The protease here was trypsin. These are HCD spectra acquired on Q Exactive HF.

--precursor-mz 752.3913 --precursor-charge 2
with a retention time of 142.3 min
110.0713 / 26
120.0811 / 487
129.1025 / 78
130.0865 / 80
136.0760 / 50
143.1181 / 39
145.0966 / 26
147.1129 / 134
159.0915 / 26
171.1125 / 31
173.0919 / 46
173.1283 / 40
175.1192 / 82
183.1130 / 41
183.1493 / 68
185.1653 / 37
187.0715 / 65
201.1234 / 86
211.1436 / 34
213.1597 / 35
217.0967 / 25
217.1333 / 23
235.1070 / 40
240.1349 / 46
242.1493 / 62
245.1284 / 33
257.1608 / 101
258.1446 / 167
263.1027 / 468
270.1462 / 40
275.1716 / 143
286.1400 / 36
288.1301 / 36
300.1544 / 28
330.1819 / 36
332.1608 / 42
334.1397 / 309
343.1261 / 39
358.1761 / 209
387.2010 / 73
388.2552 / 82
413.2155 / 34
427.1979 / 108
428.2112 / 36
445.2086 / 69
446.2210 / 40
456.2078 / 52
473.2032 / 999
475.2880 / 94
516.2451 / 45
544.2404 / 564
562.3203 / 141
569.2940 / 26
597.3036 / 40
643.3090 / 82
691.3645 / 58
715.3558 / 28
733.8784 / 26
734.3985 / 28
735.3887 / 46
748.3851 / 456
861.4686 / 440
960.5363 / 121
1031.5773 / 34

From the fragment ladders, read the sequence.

For the precursor at m/z 752.3913 in charge state 2+, the neutral mass is 1502.768 Da.

y series, C-terminal end first, starting from the mass of water plus a proton (19.018):
y1 147.1129: +128.0951 = K
y2 275.1716: +128.0587 = Q
y3 388.2552: +113.0836 = L/I
y4 475.2880: +87.0328 = S
y5 562.3203: +87.0323 = S
y6 691.3645: +129.0442 = E
y7 748.3851: +57.0206 = G
y8 861.4686: +113.0835 = L/I
y9 960.5363: +99.0677 = V
y10 1031.5773: +71.0410 = A
From the final y ion to the full peptide (MH+): 472.20 = a stretch of undetermined residues

b series, read from the N-terminus, beginning at a proton (1.007):
b? 358.1761: +357.1688 = a stretch of undetermined residues
b? 473.2032: +115.0271 = D
b? 544.2404: +71.0372 = A
b? 643.3090: +99.0686 = V

From these steps alone: <gap 357.1688>DAVLGESSLQK. I and L are not distinguished.

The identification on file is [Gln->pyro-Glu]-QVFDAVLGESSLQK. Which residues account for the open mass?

- [Gln->pyro-Glu]-QVF: calculated 357.169, observed 357.1688
Calculated mass 1502.762 Da; observed 1502.768 Da.

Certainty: high
Ions assigned: 120.0811 imm(F) | 129.1025 y(1)-H2O | 130.0865 y(1)-NH3 | 143.1181 internal-AV-CO | 147.1129 y(1) | 171.1125 internal-AV | 173.1283 internal-SL-CO | 183.1130 a(2) | 185.1653 internal-VL-CO | 187.0715 internal-DA | 201.1234 internal-SL | 213.1597 internal-VL | 235.1070 internal-FD-CO | 242.1493 internal-LQ | 257.1608 y(2)-H2O | 258.1446 y(2)-NH3 | 263.1027 internal-FD | 275.1716 y(2) | 286.1400 internal-DAV | 300.1544 internal-LGE | 330.1819 a(3) | 334.1397 internal-FDA | 358.1761 b(3) | 388.2552 y(3) | 445.2086 a(4) | 473.2032 b(4) | 475.2880 y(4) | 516.2451 a(5) | 544.2404 b(5) | 562.3203 y(5) | 643.3090 b(6) | 691.3645 y(6) | 748.3851 y(7) | 861.4686 y(8) | 960.5363 y(9) | 1031.5773 y(10)